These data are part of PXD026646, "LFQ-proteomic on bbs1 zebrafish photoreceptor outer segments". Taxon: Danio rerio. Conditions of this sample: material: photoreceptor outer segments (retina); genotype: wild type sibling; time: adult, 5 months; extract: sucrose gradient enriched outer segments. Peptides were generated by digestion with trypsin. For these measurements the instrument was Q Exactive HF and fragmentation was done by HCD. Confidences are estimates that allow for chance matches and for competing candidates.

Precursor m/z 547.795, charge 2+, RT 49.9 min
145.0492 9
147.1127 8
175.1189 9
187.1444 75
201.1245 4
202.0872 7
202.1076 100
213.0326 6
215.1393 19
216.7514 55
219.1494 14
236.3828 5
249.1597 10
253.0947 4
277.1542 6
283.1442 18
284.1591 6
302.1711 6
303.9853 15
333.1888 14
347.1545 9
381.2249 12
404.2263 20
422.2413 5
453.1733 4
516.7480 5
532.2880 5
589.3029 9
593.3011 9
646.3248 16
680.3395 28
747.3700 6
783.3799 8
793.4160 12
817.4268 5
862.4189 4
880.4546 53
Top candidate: TLSLSGNQFK
Probability: 99%
Modifications: none
Theoretical neutral mass: 1093.5768 Da
Matched intensity: 41%
Bonds covered: 6 of 9
From protein: Leucine-rich repeat-containing protein 57 (lrrc57, Q6DHL5)
Residues: 111-120
Observed mass: 1093.575 Da
Peak assignments: y_1 at 147.1127 | a_2 at 187.1444 | b_2 at 215.1393 | y_2-NH3 at 277.1542 | b_3-H2O at 284.1591 | b_3 at 302.1711 | y_3-H2O at 404.2263 | y_3 at 422.2413 | y_5 at 593.3011 | y_6 at 680.3395 | y_7 at 793.4160 | y_8 at 880.4546